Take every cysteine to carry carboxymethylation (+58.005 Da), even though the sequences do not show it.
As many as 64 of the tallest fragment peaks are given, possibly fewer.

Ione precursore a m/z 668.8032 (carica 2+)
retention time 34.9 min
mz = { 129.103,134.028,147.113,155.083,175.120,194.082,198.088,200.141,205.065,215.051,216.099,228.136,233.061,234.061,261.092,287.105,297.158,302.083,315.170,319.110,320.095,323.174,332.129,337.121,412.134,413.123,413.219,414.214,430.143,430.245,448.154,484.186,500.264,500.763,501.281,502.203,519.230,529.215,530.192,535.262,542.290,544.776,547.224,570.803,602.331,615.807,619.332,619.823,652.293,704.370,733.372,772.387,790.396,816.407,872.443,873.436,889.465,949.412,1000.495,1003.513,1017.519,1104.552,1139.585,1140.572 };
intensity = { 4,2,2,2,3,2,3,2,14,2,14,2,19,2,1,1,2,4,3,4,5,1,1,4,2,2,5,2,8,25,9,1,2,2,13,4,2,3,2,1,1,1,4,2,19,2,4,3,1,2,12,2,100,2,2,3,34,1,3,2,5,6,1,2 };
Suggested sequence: CASQVGMTAPGTR (0.99)
Elemental formula: C52H89N17O20S2
Calculated monoisotopic mass: 1335.5911 Da
Mass error: +0.5 ppm
Intensity explained: 84%
Cleavages seen: 9 of 12
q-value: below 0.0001
Source protein: Calponin-2 (Cnn2, Q08093)
Protein positions: 215-227
Order taken from the database: C1-A2, P10-T12
Peaks accounted for:
* 790.396 = y8
* 889.465 = y9
* 430.245 = y4
* 602.331 = y6
* 233.061 = b2
* 205.065 = a2
* 216.099 = internal-SQ
* 501.281 = y5
* 733.372 = y7
* 448.154 = b4
* 430.143 = b4-18
* 1104.552 = y11
* 413.219 = y4-17
* 320.095 = b3
* 1017.519 = y10
* 547.224 = b5
* 302.083 = b3-18
* 529.215 = b5-18
* 175.120 = y1
* 198.088 = internal-SQ-18
* 315.170 = internal-SQV
* 1000.495 = y10-17
* 519.230 = a5
* 872.443 = y9-17
* 772.387 = y8-18
* 297.158 = internal-SQV-18
* 530.192 = b5-17
* 200.141 = internal-QV-28
* 134.028 = a1
* 500.763 = y10-18^2 iso1
* 500.264 = y10-18^2
* 215.051 = b2-18
* 155.083 = internal-PG
* 228.136 = internal-QV

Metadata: organism=Mus musculus. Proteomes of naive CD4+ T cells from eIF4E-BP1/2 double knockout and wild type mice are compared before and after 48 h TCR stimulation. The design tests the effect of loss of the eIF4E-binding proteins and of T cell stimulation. Recorded for this sample: material: CD4+ T cells. Digestion of the proteins employed trypsin. Mass spectrometer: Orbitrap Fusion.